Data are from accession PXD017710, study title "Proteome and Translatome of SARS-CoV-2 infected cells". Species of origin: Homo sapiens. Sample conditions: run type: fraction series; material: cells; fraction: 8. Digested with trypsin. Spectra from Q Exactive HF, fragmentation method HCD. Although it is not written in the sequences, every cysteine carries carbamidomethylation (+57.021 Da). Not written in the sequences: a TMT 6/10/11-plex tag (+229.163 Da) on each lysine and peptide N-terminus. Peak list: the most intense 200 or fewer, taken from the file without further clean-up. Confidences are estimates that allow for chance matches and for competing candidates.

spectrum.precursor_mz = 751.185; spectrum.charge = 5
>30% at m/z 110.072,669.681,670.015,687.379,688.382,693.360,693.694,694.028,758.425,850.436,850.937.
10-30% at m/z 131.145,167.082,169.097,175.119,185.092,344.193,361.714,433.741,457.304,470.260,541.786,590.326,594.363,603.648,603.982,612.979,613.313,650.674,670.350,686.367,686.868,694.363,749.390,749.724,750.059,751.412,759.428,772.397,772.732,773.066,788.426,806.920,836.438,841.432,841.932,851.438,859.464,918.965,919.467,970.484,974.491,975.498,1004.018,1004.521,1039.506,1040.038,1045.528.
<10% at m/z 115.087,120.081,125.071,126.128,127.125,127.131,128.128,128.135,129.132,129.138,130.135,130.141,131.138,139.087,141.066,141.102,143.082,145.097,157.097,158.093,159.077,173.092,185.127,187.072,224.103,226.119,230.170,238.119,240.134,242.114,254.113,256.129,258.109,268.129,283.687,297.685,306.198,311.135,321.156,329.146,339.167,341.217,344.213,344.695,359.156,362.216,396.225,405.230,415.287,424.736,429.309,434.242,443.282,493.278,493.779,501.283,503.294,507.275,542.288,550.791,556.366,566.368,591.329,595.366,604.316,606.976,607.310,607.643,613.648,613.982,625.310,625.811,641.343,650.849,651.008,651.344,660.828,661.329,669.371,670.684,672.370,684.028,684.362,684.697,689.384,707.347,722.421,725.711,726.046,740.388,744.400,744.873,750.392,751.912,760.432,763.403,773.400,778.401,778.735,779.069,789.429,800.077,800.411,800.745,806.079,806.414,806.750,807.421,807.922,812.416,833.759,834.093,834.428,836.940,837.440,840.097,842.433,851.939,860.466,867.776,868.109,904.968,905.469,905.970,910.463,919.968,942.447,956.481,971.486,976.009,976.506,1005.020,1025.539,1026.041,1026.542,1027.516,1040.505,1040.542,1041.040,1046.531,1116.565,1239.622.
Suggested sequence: NVLSDSRPAMAPGSSHLGAPASTTTAADATPSGSLAR
Posterior probability: 99%
Formula: C153[13C]4H260N47[15N]O56S | Source protein: Coronin-1B (CORO1B, Q9BR76) | Position in protein: 410-446
Interpreted peaks: 110.07 imm(H), 115.09 internal-AA-CO, 126.13 reporter, 127.13 reporter, 127.13 reporter, 128.13 reporter, 128.14 reporter, 129.13 reporter, 129.14 reporter, 130.14 reporter, 130.14 reporter, 131.14 reporter, 131.15 reporter, 141.07 internal-AS-H2O, 141.10 internal-PA-CO, 143.08 internal-AA, 145.10 internal-TA-CO, 157.10 internal-PS-CO, 158.09 y1-NH3, 159.08 internal-AS, 167.08 internal-PS-H2O, 169.10 internal-PA, 173.09 internal-TA, 175.12 y1, 185.09 internal-PS, 185.13 internal-LA, 187.07 internal-AD, 224.10 internal-PGS-H2O, 226.12 internal-APG, 230.17 tag ion, 238.12 internal-PAS-H2O, 240.13 internal-APA, 242.11 internal-PGS, 256.13 internal-PAS, 258.11 internal-AAD, 329.15 internal-PGSS, 344.19 y7++, 344.21 b1, 344.70 y7++ iso1, 359.16 internal-TAAD, 415.29 a2, 443.28 b2, 501.28 b7++, 503.29 y5, 556.37 b3, 590.33 y6, 591.33 y6 iso1, 612.98 b16+++, 613.31 b16+++ iso1, 613.65 b16+++ iso2, 613.98 b16+++ iso3, 650.67 b17+++, 650.85 b10++, 651.01 b17+++ iso1, 651.34 b17+++ iso2, 669.37 y7-H2O, 669.68 b18+++, 670.02 b18+++ iso1, 670.35 b18+++ iso2, 670.68 b18+++ iso3, 686.37 b11++, 686.87 b11++ iso1, 687.38 y7, 688.38 y7 iso1, 689.38 y7 iso2, 693.36 b19+++, 693.69 b19+++ iso1, 694.03 b19+++ iso2, 694.36 b19+++ iso3, 725.71 b20+++, 726.05 b20+++ iso1, 744.87 y16-H2O++, 749.39 b21+++, 749.72 b21+++ iso1, 750.06 b21+++ iso2, 750.39 b21+++ iso3, 758.43 b5, 759.43 b5 iso1, 760.43 b5 iso2, 763.40 b13++, 778.40 b22+++, 778.74 b22+++ iso1, 779.07 b22+++ iso2, 788.43 y8, 789.43 y8 iso1, 806.92 b14++, 807.42 b14++ iso1, 807.92 b14++ iso2, 841.43 b15-H2O++, 841.93 b15-H2O++ iso1, 842.43 b15-H2O++ iso2, 850.44 b15++, 850.94 b15++ iso1, 851.44 b15++ iso2, 851.94 b15++ iso3, 859.46 y9, 860.47 y9 iso1, 918.97 b16++, 919.47 b16++ iso1, 919.97 b16++ iso2, 956.48 y10-H2O, 974.49 y10, 975.50 y10 iso1, 976.51 y10 iso2, 1004.02 b18++, 1004.52 b18++ iso1, 1005.02 b18++ iso2, 1027.52 y11-H2O, 1045.53 y11, 1046.53 y11 iso1, 1116.57 y12